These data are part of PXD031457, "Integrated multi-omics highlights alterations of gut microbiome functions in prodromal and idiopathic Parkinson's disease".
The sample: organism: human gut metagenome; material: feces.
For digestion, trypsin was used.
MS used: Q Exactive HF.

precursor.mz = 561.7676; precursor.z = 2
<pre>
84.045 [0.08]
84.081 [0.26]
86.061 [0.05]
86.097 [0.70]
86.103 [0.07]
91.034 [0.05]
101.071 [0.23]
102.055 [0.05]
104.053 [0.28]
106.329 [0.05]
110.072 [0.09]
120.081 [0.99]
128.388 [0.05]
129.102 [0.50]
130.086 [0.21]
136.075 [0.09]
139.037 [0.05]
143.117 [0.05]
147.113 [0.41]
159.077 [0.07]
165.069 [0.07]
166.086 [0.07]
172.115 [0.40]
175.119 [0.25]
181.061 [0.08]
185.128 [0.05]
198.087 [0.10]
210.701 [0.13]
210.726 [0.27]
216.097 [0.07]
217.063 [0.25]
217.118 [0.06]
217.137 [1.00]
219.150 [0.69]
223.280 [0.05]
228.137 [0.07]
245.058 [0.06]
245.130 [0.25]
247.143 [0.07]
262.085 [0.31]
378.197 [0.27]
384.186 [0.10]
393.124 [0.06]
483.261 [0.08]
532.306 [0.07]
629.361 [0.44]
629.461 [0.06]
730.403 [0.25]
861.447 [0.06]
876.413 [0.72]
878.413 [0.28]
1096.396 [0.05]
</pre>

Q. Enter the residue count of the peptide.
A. The peptide is 10 residues long.

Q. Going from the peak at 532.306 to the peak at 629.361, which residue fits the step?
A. Gap 97.055: proline (P), residue mass 97.053.

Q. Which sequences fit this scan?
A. M(ox)NMTPSQAVK - near certain

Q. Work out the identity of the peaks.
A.
147.113,y1
532.306,y5
629.361,y6
730.403,y7
861.447,y8
262.085,b2
393.124,b3
129.102,y1-H2O
130.086,y1-NH3
198.087,b2-CH4SO
245.058,b2-NH3
84.045,immonium Q-NH3
84.081,immonium K-NH3
101.071,immonium Q
104.053,immonium M

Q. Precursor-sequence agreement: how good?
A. Theory gives m/z 561.7677; the error is then -0.2 ppm.

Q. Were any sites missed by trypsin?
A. No, none.